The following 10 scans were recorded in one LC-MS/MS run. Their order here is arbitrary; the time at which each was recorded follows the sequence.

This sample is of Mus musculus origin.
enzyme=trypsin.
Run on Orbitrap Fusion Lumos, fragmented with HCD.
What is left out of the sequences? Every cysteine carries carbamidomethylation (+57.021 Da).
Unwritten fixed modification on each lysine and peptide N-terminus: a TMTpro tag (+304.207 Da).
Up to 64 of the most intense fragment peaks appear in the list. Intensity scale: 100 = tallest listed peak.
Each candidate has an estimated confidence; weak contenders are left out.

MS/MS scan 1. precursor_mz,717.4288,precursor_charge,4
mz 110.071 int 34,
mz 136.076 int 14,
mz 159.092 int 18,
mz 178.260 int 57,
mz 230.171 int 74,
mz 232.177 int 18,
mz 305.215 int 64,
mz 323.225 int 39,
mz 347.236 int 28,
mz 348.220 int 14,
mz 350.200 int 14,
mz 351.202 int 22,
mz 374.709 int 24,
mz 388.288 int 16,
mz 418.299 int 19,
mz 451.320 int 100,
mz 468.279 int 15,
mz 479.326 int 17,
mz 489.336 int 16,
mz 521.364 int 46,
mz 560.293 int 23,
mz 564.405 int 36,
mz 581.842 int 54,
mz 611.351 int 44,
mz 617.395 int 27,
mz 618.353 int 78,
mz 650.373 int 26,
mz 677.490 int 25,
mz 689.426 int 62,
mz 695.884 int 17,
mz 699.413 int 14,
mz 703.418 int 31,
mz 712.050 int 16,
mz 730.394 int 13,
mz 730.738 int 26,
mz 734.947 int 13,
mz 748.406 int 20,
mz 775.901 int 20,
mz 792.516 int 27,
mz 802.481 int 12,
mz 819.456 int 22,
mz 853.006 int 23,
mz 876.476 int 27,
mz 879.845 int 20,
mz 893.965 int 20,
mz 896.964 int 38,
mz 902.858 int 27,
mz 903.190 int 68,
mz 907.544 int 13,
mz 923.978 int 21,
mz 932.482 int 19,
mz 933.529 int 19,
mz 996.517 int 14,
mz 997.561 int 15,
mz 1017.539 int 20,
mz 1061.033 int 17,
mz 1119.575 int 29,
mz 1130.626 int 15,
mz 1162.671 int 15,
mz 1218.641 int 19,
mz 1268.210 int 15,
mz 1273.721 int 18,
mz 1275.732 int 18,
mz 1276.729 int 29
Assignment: YFKDHVEKDDIIK (near certain)
What each peak is: Imm-H 110.071, Imm-Y 136.076, whole tag 305.215, y1 451.320, b1 468.279, y2 564.405, b4(2+) 581.842, b5(2+) 650.373, y3 677.490, b10(3+) 730.738, y7(2+) 734.947, y4 792.516, y9(2+) 853.006, y5 907.544, b4 1162.671
Retention time: 53.0 min

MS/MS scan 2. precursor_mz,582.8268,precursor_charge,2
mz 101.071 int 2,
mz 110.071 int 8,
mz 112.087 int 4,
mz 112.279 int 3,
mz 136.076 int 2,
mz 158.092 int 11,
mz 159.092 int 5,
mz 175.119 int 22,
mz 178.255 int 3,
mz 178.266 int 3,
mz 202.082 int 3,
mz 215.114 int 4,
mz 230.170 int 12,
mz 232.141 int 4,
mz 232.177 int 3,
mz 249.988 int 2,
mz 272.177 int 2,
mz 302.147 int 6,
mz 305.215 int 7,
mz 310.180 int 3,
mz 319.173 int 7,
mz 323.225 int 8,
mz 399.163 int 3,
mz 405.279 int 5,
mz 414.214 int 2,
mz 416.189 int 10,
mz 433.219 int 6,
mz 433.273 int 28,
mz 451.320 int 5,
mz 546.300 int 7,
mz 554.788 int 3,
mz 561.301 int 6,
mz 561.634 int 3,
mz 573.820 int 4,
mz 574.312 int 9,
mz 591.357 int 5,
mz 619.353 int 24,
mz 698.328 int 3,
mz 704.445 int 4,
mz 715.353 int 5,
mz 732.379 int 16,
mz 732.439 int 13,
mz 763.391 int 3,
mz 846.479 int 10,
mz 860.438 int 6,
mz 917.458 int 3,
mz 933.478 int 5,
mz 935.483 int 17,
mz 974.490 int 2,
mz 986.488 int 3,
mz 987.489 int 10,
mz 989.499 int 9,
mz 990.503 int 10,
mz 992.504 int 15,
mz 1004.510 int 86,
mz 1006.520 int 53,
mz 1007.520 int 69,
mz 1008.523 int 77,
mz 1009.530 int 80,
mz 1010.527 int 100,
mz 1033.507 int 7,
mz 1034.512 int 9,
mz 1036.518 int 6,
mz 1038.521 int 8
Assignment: QWLNSGR (near certain)
What each peak is: Imm-Q 101.071, Imm-R-NH3 112.087, y1-NH3 158.092, Imm-W 159.092, y1 175.119, y2-NH3 215.114, y2 232.141, y3-NH3 302.147, whole tag 305.215, y3 319.173, a1 405.279, int. WLN 414.214, y4-NH3 416.189, y4 433.219, b1 433.273, y5 546.300, p-H2O(2+) 573.820, p-NH3(2+) 574.312, a2 591.357, b2 619.353, a3 704.445, y6-NH3 715.353, y6 732.379, b3 732.439, b4 846.479
Retention time: 34.7 min

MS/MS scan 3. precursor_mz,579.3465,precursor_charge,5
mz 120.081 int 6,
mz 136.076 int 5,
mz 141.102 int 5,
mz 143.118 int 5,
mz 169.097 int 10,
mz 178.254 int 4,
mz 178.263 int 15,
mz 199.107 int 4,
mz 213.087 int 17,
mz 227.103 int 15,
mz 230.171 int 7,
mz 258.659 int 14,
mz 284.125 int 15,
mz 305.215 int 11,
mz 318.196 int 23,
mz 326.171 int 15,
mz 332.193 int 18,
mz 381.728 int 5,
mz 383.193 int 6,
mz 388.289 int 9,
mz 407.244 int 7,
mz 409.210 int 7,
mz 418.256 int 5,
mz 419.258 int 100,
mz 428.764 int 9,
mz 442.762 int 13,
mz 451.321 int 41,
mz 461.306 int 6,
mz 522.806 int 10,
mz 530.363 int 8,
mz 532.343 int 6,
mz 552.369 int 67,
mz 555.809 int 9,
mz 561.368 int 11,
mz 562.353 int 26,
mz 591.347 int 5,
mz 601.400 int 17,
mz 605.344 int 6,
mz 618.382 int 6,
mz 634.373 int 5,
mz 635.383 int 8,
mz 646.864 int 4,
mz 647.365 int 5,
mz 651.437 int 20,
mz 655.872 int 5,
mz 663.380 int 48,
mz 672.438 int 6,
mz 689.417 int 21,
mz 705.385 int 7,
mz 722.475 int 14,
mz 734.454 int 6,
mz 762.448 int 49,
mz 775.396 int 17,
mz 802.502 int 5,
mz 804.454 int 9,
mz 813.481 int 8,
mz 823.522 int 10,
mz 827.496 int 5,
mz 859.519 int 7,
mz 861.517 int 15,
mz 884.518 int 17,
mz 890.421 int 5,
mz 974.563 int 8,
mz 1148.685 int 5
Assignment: NPFVVPDAPKAPEVTAVTK (near certain)
What each peak is: Imm-F 120.081, int. AP-CO 141.102, int. AP 169.097, int. PE-CO 199.107, int. PD 213.087, int. PE 227.103, int. PDA 284.125, whole tag 305.215, int. PEV 326.171, int. VPDA 383.193, b1 419.258, y1 451.321, int. PK 530.363, y2 552.369, int. APK 601.400, a3 635.383, y3 651.437, b3 663.380, int. APKA 672.438, y4 722.475, a4 734.454, b4 762.448, int. PDAPK 813.481, y5 823.522, int. PKAPE 827.496, b5 861.517, int. PDAPKA 884.518, y8 1148.685
Retention time: 72.7 min

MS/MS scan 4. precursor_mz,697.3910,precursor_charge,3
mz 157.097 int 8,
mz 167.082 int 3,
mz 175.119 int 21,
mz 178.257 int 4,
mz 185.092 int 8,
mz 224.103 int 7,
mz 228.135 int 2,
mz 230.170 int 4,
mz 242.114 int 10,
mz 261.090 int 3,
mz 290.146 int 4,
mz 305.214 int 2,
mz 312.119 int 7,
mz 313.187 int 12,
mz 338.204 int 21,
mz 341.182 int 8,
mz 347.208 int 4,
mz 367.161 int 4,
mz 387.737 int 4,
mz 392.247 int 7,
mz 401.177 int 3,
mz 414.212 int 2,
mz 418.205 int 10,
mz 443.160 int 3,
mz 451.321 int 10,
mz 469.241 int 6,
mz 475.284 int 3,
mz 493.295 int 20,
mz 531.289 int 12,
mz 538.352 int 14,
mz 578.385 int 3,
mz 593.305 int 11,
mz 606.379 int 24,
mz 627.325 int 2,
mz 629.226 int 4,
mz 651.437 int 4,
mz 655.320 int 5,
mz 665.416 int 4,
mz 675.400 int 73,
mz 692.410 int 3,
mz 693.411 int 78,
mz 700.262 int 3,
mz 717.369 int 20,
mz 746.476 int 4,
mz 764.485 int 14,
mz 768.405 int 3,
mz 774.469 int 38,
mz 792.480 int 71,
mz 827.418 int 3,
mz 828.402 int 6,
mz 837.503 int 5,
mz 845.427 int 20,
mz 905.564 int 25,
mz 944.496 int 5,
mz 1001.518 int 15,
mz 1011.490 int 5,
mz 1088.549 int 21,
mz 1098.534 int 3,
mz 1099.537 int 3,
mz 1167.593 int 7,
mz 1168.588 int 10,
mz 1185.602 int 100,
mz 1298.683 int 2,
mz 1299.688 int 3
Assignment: STLSVIPSGVQWIQDR (near certain)
What each peak is: int. GV 157.097, int. PS-H2O 167.082, y1 175.119, int. PS 185.092, int. PSG-H2O 224.103, int. VQ 228.135, int. PSG 242.114, y2 290.146, whole tag 305.214, int. PSGV 341.182, b1 392.247, y3-NH3 401.177, y6-H2O(2+) 414.212, y3 418.205, int. PSGVQ 469.241, b2-H2O 475.284, b2 493.295, y4 531.289, a3 578.385, y10(2+) 593.305, b3 606.379, int. PSGVQW 655.320, a4 665.416, b4-H2O 675.400, b4 693.411, y5 717.369, a5 764.485, b5-H2O 774.469, b5 792.480, y6-H2O 827.418, y6-NH3 828.402, y6 845.427, b6 905.564, y7 944.496, y8 1001.518, y9 1088.549, y10-H2O 1167.593, y10 1185.602, y11 1298.683, y11 13C 1299.688
Retention time: 85.5 min

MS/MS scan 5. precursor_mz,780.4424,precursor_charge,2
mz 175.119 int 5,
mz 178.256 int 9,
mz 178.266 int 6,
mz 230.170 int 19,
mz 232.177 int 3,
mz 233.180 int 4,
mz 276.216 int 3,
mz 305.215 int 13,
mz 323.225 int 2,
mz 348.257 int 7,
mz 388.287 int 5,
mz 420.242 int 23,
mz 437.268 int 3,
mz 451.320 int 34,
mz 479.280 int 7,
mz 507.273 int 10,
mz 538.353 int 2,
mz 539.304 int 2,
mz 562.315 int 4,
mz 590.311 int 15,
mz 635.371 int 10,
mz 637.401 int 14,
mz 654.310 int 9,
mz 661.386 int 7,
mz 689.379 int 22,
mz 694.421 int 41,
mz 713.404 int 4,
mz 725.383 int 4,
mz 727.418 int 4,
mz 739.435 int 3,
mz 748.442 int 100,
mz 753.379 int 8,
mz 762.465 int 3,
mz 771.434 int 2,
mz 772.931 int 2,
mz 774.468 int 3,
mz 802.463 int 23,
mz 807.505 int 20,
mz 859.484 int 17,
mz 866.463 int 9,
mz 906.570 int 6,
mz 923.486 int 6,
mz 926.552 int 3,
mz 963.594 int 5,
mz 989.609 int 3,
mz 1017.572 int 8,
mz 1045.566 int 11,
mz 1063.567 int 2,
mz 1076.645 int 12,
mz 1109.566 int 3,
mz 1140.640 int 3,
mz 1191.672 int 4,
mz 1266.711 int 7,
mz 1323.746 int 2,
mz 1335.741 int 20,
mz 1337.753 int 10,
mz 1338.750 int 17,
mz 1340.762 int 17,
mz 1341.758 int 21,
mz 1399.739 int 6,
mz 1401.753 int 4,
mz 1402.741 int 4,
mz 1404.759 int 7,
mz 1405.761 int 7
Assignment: DSM[+15.9949]VLGWK (near certain)
What each peak is: whole tag 305.215, b1 420.242, y1 451.320, a2 479.280, b2 507.273, y7-NH3(2+) 562.315, b3-CH4SO 590.311, y2 637.401, b3 654.310, b4-CH4SO 689.379, y3 694.421, a4 725.383, p-CH4SO(2+) 748.442, b4 753.379, p-H2O(2+) 771.434, b5-CH4SO 802.463, y4 807.505, b6-CH4SO 859.484, b5 866.463, y5 906.570, b6 923.486, y6-CH4SO 989.609, b7-CH4SO 1045.566, y7-CH4SO 1076.645, b7 1109.566, y7 1140.640
Retention time: 58.3 min

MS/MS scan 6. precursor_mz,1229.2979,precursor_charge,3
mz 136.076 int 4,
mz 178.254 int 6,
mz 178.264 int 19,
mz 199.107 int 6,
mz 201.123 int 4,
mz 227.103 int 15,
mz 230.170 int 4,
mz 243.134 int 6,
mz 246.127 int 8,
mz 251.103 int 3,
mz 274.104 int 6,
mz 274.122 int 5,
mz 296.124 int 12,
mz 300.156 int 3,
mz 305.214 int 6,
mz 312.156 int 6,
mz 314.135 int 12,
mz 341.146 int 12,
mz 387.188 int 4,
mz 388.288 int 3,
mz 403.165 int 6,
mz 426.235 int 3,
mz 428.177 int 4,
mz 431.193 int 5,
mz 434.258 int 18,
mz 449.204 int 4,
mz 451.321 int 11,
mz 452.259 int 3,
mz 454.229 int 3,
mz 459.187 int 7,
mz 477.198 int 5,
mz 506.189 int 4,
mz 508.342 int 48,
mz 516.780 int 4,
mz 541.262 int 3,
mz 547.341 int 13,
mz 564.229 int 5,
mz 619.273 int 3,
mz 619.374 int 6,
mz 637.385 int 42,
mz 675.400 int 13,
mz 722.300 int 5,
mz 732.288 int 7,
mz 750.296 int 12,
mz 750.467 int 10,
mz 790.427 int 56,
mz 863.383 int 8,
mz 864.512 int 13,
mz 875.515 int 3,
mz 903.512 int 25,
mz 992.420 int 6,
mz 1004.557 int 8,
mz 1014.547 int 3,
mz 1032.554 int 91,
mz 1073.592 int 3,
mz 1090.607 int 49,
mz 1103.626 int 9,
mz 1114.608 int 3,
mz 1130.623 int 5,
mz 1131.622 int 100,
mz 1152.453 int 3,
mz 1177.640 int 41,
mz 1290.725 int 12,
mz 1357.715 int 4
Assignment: ELQDIEVPESYSGELECIISPENIEGK (near certain)
What each peak is: Imm-Y 136.076, int. PE-CO 199.107, int. IS 201.123, int. PE 227.103, int. IE 243.134, int. CI-CO 246.127, int. SY 251.103, int. SGE 274.104, int. CI 274.122, int. PES-H2O 296.124, int. GEL 300.156, whole tag 305.214, int. PES 314.135, int. PEN 341.146, int. SGEL 387.188, int. LEC 403.165, int. SPEN 428.177, b1 434.258, y1 451.321, int. PENI 454.229, int. PESY 477.198, y2 508.342, b2 547.341, int. PESYS 564.229, y3-H2O 619.374, y3 637.385, b3 675.400, y4 750.467, b4 790.427, y5 864.512, a5 875.515, b5 903.512, a6 1004.557, b6-H2O 1014.547, b6 1032.554, y7 1090.607, a7 1103.626, b7 1131.622, y8 1177.640, y9 1290.725, b9 1357.715
Retention time: 104.1 min

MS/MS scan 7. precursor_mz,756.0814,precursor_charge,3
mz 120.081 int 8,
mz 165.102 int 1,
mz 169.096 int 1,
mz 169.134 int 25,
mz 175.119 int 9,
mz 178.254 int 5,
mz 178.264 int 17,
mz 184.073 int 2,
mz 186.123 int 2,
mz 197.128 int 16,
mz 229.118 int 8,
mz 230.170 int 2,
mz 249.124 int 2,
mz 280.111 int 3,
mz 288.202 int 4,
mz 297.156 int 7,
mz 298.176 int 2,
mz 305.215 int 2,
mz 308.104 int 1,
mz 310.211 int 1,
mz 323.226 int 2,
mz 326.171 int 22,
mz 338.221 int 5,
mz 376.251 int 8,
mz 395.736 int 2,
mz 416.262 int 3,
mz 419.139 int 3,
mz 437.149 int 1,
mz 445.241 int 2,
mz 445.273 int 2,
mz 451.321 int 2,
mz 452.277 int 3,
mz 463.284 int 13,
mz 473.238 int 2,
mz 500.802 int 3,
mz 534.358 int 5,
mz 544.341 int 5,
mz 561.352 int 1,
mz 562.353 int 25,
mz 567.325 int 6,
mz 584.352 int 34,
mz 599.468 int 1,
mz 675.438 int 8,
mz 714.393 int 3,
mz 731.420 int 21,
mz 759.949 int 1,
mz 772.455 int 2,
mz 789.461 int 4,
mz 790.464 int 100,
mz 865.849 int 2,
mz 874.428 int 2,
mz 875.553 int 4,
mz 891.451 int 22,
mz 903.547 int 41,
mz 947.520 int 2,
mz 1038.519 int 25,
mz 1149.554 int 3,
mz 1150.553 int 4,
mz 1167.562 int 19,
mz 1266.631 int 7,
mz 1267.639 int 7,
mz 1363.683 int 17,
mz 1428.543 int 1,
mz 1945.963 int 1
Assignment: ASVLDLPVEFCFPAQLR (near certain)
What each peak is: Imm-F 120.081, int. PA 169.096, int. PV-CO 169.134, y1 175.119, int. PV 197.128, int. LD 229.118, int. FC-CO 280.111, y2 288.202, int. PAQ 297.156, whole tag 305.215, int. FC 308.104, int. LPV 310.211, int. DLP 326.171, b1 376.251, y3 416.262, int. EFC-H2O 419.139, int. EFC 437.149, b2-H2O 445.273, b2 463.284, int. PVEF 473.238, a3 534.358, b3-H2O 544.341, b3 562.353, y5-NH3 567.325, y5 584.352, b4 675.438, y6-NH3 714.393, y6 731.420, b5-H2O 772.455, b5 790.464, y7-NH3 874.428, a6 875.553, y7 891.451, b6 903.547, y8 1038.519, y9-H2O 1149.554, y9-H2O 13C 1150.553, y9 1167.562, y10 1266.631, y10 13C 1267.639, y11 1363.683
Retention time: 113.1 min

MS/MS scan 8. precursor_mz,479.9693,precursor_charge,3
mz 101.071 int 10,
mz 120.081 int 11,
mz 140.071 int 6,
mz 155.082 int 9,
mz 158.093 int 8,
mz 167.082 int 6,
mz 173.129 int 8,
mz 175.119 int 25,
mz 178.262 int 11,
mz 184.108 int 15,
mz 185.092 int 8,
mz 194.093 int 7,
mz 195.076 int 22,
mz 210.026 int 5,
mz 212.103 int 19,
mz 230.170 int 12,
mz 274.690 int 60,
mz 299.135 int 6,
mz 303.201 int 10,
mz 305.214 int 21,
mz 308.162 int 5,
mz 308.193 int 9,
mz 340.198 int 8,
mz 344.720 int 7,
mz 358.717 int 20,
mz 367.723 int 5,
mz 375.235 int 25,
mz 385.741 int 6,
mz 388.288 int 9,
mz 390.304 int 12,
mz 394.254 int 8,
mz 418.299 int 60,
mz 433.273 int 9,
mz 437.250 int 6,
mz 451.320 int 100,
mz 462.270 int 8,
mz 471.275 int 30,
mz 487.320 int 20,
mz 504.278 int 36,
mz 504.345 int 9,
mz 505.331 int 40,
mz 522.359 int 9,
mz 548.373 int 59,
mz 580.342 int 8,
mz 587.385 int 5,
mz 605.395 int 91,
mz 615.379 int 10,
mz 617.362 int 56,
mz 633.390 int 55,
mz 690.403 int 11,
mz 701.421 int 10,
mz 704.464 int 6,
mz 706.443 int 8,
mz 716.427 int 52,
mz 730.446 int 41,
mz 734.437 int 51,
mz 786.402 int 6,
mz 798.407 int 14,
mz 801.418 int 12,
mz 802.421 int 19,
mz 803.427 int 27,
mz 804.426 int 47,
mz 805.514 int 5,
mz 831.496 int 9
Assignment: LSQTVGPK (near certain)
What each peak is: Imm-Q 101.071, int. GP 155.082, y2(2+) 274.690, y3(2+) 303.201, whole tag 305.214, a1 390.304, y5-H2O(2+) 394.254, b1 418.299, y1 451.320, b2-H2O 487.320, b2 505.331, y2 548.373, y3-H2O 587.385, y3 605.395, b3-H2O 615.379, b3 633.390, y4 704.464, a4 706.443, b4-H2O 716.427, b4 734.437, y5 805.514
Retention time: 38.5 min

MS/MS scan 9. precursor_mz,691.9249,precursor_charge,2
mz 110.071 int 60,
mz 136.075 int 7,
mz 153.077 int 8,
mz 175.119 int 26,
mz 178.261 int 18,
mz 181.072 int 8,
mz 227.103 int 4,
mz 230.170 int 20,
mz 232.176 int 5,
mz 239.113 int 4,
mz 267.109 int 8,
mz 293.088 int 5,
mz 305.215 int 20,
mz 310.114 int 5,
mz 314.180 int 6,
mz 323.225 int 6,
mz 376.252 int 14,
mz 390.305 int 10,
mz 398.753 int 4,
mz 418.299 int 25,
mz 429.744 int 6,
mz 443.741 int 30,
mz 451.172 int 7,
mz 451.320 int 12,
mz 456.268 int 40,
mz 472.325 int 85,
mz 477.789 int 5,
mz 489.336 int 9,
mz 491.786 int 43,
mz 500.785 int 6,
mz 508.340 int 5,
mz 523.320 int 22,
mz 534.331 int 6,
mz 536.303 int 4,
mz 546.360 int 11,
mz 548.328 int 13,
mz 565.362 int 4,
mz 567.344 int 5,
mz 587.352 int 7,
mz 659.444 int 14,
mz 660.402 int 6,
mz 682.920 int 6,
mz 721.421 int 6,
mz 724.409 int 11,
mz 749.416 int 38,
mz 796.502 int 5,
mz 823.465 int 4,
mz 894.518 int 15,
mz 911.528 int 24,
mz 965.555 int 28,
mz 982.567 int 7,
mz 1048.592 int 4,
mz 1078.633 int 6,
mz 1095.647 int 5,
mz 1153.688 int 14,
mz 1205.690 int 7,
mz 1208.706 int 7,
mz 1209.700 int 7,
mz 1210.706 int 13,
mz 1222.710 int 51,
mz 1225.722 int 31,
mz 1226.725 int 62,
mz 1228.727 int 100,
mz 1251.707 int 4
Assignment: LAGLHDAILR (near certain)
What each peak is: Imm-H 110.071, y1 175.119, whole tag 305.215, a1 390.305, b5(2+) 398.753, b1 418.299, b6(2+) 456.268, y4 472.325, b2 489.336, b7(2+) 491.786, b3 546.360, b8(2+) 548.328, y5 587.352, b4 659.444, p-H2O(2+) 682.920, y6 724.409, b5 796.502, y8 894.518, b6 911.528, y9 965.555, b7 982.567, b8 1095.647
Retention time: 54.4 min

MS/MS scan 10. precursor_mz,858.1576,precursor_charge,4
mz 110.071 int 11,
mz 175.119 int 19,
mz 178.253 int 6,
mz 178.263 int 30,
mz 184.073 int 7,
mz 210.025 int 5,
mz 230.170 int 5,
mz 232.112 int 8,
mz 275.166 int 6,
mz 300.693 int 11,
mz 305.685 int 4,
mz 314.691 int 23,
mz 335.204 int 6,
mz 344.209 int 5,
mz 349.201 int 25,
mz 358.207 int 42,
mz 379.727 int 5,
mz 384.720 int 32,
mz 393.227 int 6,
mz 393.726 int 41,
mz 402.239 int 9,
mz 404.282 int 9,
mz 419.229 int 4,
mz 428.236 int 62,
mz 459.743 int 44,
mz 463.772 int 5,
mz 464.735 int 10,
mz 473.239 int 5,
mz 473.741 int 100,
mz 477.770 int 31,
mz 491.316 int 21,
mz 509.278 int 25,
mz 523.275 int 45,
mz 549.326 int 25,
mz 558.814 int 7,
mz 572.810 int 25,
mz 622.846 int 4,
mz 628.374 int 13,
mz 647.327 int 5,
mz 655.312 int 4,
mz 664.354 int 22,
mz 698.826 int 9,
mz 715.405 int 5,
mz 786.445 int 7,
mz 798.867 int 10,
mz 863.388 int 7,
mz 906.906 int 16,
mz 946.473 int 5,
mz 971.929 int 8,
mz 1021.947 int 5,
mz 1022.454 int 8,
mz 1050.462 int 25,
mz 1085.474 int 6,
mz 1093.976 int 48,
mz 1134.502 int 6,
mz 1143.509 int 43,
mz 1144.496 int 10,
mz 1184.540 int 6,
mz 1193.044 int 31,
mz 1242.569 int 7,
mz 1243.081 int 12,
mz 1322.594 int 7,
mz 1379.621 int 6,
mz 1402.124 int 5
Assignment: VSHSACVVVSGTESEAESSSGGELDDAFRR (near certain)
What each peak is: Imm-H 110.071, y1 175.119, y4(2+) 275.166, b3-H2O(2+) 305.685, b3(2+) 314.691, b4-H2O(2+) 349.201, b4(2+) 358.207, b5-H2O(2+) 384.720, b5(2+) 393.726, b1 404.282, b6-H2O(2+) 464.735, b6(2+) 473.741, b2 491.316, b7(2+) 523.275, y4 549.326, b8(2+) 572.810, b3 628.374, y5-NH3 647.327, y12(2+) 655.312, y5 664.354, y13(2+) 698.826, b4 715.405, b5 786.445, y15(2+) 798.867, y16(2+) 863.388, y17(2+) 906.906, b6 946.473, y19(2+) 1021.947, y19(2+) 13C 1022.454, y20(2+) 1050.462, y21(2+) 1093.976, y22-H2O(2+) 1134.502, y22(2+) 1143.509, y23-NH3(2+) 1184.540, y23(2+) 1193.044, y24(2+) 1242.569, y24(2+) 13C 1243.081, y25(2+) 1322.594, y13-NH3 1379.621
Retention time: 52.9 min